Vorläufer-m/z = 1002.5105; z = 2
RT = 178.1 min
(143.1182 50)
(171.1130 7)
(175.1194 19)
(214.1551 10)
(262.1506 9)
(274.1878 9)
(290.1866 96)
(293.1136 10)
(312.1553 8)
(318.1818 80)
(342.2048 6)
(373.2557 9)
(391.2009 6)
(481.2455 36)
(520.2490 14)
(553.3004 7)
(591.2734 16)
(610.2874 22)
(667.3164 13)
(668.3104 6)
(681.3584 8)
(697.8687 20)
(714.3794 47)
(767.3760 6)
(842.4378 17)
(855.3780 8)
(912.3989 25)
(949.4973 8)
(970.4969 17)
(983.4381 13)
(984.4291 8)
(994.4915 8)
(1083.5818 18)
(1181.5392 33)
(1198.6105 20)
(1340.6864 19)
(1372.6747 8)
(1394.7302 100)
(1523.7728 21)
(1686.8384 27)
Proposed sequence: (+57.02)-LFYEPVDLQQPEDVVR
How sure: fairly high
Modified residues: carbamidomethylation on the N-terminus
Chemical formula: C91H138N22O29
Theoretical neutral mass: 2003.0000 Da
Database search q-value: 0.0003
Residues the ladder does not order: P5-V6, P11-D13
Fragment annotation:
(143.1182 50) [a1]
(171.1130 7) [b1]
(175.1194 19) [y1]
(214.1551 10) [unassigned]
(262.1506 9) [unassigned]
(274.1878 9) [y2]
(290.1866 96) [a2]
(293.1136 10) [YE internal]
(312.1553 8) [PVD internal]
(318.1818 80) [b2]
(342.2048 6) [unassigned]
(373.2557 9) [y3]
(391.2009 6) [unassigned]
(481.2455 36) [b3]
(520.2490 14) [unassigned]
(553.3004 7) [PVDLQ internal]
(591.2734 16) [unassigned]
(610.2874 22) [b4]
(667.3164 13) [unassigned]
(668.3104 6) [unassigned]
(681.3584 8) [PVDLQQ internal]
(697.8687 20) [y12(2+)]
(714.3794 47) [y6]
(767.3760 6) [unassigned]
(842.4378 17) [y7]
(855.3780 8) [unassigned]
(912.3989 25) [unassigned]
(949.4973 8) [unassigned]
(970.4969 17) [y8]
(983.4381 13) [unassigned]
(984.4291 8) [unassigned]
(994.4915 8) [unassigned]
(1083.5818 18) [y9]
(1181.5392 33) [unassigned]
(1198.6105 20) [y10]
(1340.6864 19) [unassigned]
(1372.6747 8) [unassigned]
(1394.7302 100) [y12]
(1523.7728 21) [y13]
(1686.8384 27) [y14]

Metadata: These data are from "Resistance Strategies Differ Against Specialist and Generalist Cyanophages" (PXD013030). Sample conditions: organism: Synechococcus; treatment: cyanophage infection. The digesting enzyme was trypsin. MS/MS on Q Exactive, fragmentation by HCD.